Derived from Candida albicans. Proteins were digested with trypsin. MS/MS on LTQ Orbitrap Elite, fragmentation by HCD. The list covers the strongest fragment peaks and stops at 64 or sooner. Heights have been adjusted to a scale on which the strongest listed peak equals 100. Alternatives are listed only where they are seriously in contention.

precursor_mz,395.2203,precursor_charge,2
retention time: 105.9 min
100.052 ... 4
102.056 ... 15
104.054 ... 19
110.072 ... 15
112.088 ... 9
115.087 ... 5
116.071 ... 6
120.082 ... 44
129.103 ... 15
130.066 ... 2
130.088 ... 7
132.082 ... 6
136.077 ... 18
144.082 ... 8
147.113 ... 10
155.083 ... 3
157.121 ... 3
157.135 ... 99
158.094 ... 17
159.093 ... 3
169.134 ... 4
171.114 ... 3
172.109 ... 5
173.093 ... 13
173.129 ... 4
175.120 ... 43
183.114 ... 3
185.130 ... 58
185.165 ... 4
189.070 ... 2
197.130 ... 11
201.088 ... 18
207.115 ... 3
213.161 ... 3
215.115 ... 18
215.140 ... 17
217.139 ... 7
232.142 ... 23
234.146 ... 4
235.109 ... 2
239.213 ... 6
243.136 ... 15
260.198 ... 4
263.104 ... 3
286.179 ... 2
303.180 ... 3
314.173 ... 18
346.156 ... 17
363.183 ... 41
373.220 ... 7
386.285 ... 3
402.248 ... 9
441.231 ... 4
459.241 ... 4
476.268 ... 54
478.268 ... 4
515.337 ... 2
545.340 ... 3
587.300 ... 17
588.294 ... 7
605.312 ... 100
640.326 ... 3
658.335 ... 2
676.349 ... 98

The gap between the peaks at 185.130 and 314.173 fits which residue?
Gap: 129.043 | Match: glutamate (E) | Residue mass: 129.043

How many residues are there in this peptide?
A total of 7 residues.

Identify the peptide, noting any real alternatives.
LAELESK
Est. probability: 0.90

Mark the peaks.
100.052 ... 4 [unknown]
102.056 ... 15 [imm(E)]
104.054 ... 19 [unknown]
110.072 ... 15 [unknown]
112.088 ... 9 [unknown]
115.087 ... 5 [unknown]
116.071 ... 6 [unknown]
120.082 ... 44 [unknown]
129.103 ... 15 [y(1)-H2O]
130.066 ... 2 [unknown]
130.088 ... 7 [y(1)-NH3]
132.082 ... 6 [unknown]
136.077 ... 18 [unknown]
144.082 ... 8 [unknown]
147.113 ... 10 [y(1)]
155.083 ... 3 [unknown]
157.121 ... 3 [unknown]
157.135 ... 99 [a(2)]
158.094 ... 17 [unknown]
159.093 ... 3 [unknown]
169.134 ... 4 [unknown]
171.114 ... 3 [unknown]
172.109 ... 5 [unknown]
173.093 ... 13 [int. AE-CO]
173.129 ... 4 [unknown]
175.120 ... 43 [unknown]
183.114 ... 3 [unknown]
185.130 ... 58 [b(2)]
185.165 ... 4 [unknown]
189.070 ... 2 [unknown]
197.130 ... 11 [unknown]
201.088 ... 18 [int. AE]
207.115 ... 3 [unknown]
213.161 ... 3 [unknown]
215.115 ... 18 [unknown]
215.140 ... 17 [int. EL-CO]
217.139 ... 7 [unknown]
232.142 ... 23 [unknown]
234.146 ... 4 [y(2)]
235.109 ... 2 [unknown]
239.213 ... 6 [unknown]
243.136 ... 15 [int. EL]
260.198 ... 4 [unknown]
263.104 ... 3 [unknown]
286.179 ... 2 [a(3)]
303.180 ... 3 [unknown]
314.173 ... 18 [b(3)]
346.156 ... 17 [y(3)-NH3]
363.183 ... 41 [y(3)]
373.220 ... 7 [unknown]
386.285 ... 3 [unknown]
402.248 ... 9 [unknown]
441.231 ... 4 [unknown]
459.241 ... 4 [y(4)-NH3]
476.268 ... 54 [y(4)]
478.268 ... 4 [unknown]
515.337 ... 2 [unknown]
545.340 ... 3 [unknown]
587.300 ... 17 [y(5)-H2O]
588.294 ... 7 [y(5)-NH3]
605.312 ... 100 [y(5)]
640.326 ... 3 [unknown]
658.335 ... 2 [y(6)-H2O]
676.349 ... 98 [y(6)]

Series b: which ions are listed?
b2 and b3.

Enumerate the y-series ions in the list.
y1, y2, y3, y4, y5 and y6.

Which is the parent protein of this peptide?
Eisosome protein 1 (EIS1, A0A1D8PJ10), residues 505 to 511.